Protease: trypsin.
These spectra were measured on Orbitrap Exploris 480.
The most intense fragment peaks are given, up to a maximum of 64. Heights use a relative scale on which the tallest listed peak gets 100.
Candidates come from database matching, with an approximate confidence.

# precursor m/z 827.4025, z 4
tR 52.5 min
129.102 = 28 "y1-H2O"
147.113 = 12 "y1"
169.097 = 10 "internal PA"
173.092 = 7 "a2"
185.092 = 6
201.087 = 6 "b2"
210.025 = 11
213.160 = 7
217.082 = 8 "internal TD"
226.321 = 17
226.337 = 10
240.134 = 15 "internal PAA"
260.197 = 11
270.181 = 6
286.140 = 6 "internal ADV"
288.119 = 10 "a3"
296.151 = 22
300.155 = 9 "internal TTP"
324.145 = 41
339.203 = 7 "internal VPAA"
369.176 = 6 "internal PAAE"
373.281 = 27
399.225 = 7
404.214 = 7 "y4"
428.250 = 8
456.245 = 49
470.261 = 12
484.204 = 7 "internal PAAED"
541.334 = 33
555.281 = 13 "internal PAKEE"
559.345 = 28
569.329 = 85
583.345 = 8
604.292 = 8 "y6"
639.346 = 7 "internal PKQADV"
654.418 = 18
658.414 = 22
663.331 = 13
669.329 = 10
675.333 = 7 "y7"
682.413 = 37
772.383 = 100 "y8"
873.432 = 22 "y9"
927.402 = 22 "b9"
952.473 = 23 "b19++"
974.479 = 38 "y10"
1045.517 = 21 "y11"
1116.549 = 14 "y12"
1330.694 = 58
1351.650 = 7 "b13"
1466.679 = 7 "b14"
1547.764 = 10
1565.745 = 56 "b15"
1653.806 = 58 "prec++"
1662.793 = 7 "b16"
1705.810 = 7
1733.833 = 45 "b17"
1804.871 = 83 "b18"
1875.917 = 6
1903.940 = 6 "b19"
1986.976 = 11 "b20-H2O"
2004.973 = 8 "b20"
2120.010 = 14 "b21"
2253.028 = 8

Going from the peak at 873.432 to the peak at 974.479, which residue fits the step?
Measured gap 101.047 versus residue mass 101.048: a match to threonine (T).

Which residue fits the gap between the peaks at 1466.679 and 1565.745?
The separation is 99.066, consistent with valine (V) at residue mass 99.068.

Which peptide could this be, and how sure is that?
AEDGPAKEEPKQADVPAAVTDAAATTPAAEDAAK
How sure: secure, 99%

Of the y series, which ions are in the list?
y1, y4, y6, y7, y8, y9, y10, y11 and y12.

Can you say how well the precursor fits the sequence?
We calculate m/z 827.4048, so the error is -2.7 ppm.

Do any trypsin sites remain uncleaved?
Number missed: 2, directly after K7 and K11.

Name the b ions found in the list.
b2, b9, b13, b14, b15, b16, b17, b18, b19, b20 and b21.